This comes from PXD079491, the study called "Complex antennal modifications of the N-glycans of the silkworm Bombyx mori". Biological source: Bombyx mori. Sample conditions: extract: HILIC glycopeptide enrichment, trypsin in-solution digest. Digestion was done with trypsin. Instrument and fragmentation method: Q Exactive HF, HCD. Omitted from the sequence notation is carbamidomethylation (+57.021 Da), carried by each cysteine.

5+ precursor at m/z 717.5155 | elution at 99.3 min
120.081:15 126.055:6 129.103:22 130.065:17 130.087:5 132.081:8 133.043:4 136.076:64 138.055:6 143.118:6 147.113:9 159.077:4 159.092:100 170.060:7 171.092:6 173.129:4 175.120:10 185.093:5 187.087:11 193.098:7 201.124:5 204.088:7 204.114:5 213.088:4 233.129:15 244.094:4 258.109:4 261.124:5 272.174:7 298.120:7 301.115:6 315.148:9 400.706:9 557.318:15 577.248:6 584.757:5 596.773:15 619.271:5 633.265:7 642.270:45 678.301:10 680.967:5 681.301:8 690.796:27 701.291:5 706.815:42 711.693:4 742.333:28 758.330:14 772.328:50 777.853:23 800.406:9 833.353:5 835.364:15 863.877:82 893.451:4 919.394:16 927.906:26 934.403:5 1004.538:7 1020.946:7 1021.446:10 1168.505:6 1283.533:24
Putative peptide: TEEHHAQTYADPYWQGDAAGYGYGDAGDERPR (99%)
PTMs: none
Chemical formula: C155H211N45O55
Theoretical neutral mass: 3582.5097 Da
Explained intensity: 78%
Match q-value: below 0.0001
Precursor neutral mass: 3582.541 Da
Peak identities:
120.081 15 unknown
126.055 6 unknown
129.103 22 unknown
130.065 17 unknown
130.087 5 unknown
132.081 8 unknown
133.043 4 unknown
136.076 64 immonium Y
138.055 6 unknown
143.118 6 unknown
147.113 9 unknown
159.077 4 unknown
159.092 100 immonium W
170.060 7 unknown
171.092 6 unknown
173.129 4 unknown
175.120 10 y1
185.093 5 unknown
187.087 11 unknown
193.098 7 unknown
201.124 5 unknown
204.088 7 unknown
204.114 5 unknown
213.088 4 b2-H2O
233.129 15 internal PY-CO
244.094 4 internal GDA
258.109 4 internal DAA
261.124 5 internal PY
272.174 7 y2
298.120 7 unknown
301.115 6 internal QGD
315.148 9 internal WQ
400.706 9 y7++
557.318 15 y4
577.248 6 b14+++
584.757 5 b10++
596.773 15 y11++
619.271 5 unknown
633.265 7 b11-H2O++
642.270 45 b11++
678.301 10 y12++
680.967 5 y19+++
681.301 8 y19+++ iso1
690.796 27 b12++
701.291 5 unknown
706.815 42 y13++
711.693 4 unknown
742.333 28 y14++
758.330 14 unknown
772.328 50 b13++
777.853 23 y15++
800.406 9 y7
833.353 5 b7
835.364 15 y16++
863.877 82 y17++
893.451 4 unknown
919.394 16 y18-NH3++
927.906 26 y18++
934.403 5 b8
1004.538 7 unknown
1020.946 7 y19++
1021.446 10 y19++ iso1
1168.505 6 b10
1283.533 24 b11